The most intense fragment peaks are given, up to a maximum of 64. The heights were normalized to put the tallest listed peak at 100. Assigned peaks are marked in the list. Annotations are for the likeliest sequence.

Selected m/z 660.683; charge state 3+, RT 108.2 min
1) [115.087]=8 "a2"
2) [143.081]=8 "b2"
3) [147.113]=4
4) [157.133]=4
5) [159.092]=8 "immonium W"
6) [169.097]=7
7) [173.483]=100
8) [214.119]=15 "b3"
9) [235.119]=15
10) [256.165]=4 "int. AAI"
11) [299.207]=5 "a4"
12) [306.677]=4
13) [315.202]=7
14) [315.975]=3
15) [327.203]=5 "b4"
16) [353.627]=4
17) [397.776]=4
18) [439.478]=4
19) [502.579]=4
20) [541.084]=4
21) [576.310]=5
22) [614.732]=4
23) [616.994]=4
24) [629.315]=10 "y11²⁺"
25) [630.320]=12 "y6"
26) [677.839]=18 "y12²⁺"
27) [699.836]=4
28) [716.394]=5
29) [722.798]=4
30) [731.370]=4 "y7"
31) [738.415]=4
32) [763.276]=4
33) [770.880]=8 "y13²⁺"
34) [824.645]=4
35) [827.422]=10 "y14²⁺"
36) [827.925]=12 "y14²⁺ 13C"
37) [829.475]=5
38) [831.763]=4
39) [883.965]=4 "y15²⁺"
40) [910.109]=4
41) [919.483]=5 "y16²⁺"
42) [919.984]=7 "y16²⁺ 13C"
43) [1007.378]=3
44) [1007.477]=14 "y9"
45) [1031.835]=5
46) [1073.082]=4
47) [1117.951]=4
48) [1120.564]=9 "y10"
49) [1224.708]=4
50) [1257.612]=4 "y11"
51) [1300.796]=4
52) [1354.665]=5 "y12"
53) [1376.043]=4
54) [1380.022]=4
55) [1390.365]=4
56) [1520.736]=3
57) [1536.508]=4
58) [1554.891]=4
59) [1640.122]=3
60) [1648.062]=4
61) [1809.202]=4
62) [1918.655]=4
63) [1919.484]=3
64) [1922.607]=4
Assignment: AAAILWPHIFETPAAESR
How sure: 99%
PTMs: none | Chemical formula: C92H138N24O25 | Intensity explained: 38% | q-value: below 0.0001 | Protein: Haloacid dehalogenase (CHLRE_06g278117v5, A0A2K3DNW2) | Location: 39-56 | Observed mass: 1979.027 Da | Order taken from the database: F10-E11, P13-R18
Apparently also in the isolation window: SPAQILQWQVLSNTVPAK (3+, m/z 660.70): y1 147.113, y3 315.202, y7 716.394, b7 738.415, y8 829.475

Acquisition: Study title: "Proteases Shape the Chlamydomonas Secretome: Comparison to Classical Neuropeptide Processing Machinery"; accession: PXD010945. The sample originates from Chlamydomonas reinhardtii. Experimental condition: material: soluble secretome of mating gametes; extract: SDS-PAGE gel slice, tryptic digest. Digestion of the proteins employed trypsin. MS instrument: Orbitrap Fusion | fragmentation: HCD.